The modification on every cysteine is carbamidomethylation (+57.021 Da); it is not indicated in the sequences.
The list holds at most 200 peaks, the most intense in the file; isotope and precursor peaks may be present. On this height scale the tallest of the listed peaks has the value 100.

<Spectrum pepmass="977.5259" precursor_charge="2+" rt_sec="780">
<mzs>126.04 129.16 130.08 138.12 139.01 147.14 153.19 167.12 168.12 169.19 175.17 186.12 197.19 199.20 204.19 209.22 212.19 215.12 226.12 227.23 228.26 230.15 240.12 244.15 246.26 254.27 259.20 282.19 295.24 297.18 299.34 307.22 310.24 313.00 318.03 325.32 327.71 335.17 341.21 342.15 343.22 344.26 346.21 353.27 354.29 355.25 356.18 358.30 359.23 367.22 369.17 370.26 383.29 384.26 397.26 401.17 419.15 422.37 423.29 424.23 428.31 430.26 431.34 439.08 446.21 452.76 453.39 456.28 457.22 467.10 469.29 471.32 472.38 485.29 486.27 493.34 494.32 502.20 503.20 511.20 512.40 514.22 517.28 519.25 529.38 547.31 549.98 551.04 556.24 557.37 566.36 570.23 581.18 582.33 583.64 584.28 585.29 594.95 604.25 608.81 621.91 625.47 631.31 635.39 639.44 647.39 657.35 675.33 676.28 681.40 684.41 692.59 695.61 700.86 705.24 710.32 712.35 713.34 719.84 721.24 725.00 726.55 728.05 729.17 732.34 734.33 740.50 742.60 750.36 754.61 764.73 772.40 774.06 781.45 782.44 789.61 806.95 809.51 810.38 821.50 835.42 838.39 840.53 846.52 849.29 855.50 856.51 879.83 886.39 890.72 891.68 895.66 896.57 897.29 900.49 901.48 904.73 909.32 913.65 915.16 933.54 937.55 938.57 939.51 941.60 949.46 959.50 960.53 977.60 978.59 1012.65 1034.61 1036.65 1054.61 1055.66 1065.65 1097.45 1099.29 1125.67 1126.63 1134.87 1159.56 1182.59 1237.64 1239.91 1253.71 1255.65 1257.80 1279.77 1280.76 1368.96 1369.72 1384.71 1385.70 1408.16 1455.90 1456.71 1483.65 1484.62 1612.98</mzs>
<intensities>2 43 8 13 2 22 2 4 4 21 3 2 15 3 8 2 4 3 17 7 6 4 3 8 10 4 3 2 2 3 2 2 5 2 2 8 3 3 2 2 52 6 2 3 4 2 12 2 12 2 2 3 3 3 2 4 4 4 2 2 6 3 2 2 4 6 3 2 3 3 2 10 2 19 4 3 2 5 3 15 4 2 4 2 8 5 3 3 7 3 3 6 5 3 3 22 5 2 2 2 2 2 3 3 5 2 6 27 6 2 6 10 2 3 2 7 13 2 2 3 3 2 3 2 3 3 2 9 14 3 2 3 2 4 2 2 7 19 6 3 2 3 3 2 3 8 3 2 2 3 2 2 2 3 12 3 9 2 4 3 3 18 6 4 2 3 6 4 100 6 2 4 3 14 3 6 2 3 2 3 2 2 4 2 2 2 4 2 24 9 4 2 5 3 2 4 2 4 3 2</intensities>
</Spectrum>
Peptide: KDDSTKPKPEEEVKPVK (0.99)
Modifications: none; Precursor mass error: -2.4 ppm; Share of listed intensity explained: 33%; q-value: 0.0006; Precursor neutral mass: 1953.037 Da; Specificity: one end was not made by the enzyme; Order not fixed by the main ion series: P9-E10
Marked peaks: y1-H2O at 129.16, y1 at 147.14, b2-H2O at 226.12, b2 at 244.15, y2 at 246.26, y3-H2O at 325.32, b3-H2O at 341.21, y3 at 343.22, b3 at 359.23, b4-H2O at 428.31, b4 at 446.21, y4-H2O at 453.39, y4 at 471.32, y4 13C at 472.38, a5 at 519.25, b5-H2O at 529.38, b5 at 547.31, a6 at 647.39, b6-H2O at 657.35, b6 at 675.33, b6 13C at 676.28, y6-H2O at 681.40, b13^2 at 742.60, b7 at 772.40, b8 at 900.49, b8 13C at 901.48, b16^2 or y16-H2O^2 at 904.73, y16^2 at 913.65, y9 at 1054.61, y9 13C at 1055.66, b10 at 1126.63, b11-H2O at 1237.64, b11 at 1255.65, y11 at 1279.77, y11 13C at 1280.76, b12 at 1384.71, b12 13C at 1385.70, b13 at 1483.65, b13 13C at 1484.62

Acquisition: The analysed material came from Homo sapiens. Recorded for this sample: run type: fraction series; strain: HCCLM3; material: cultured cells; health: hepatocellular carcinoma; medium: DMEM with 10% fetal bovine serum; extract: whole-cell lysate tryptic peptides, high-pH reversed-phase fractionated; fraction: 1. Digest: trypsin. Data were collected with HCD fragmentation on Q Exactive HF. Fragment m/z values are accurate only to about 0.5.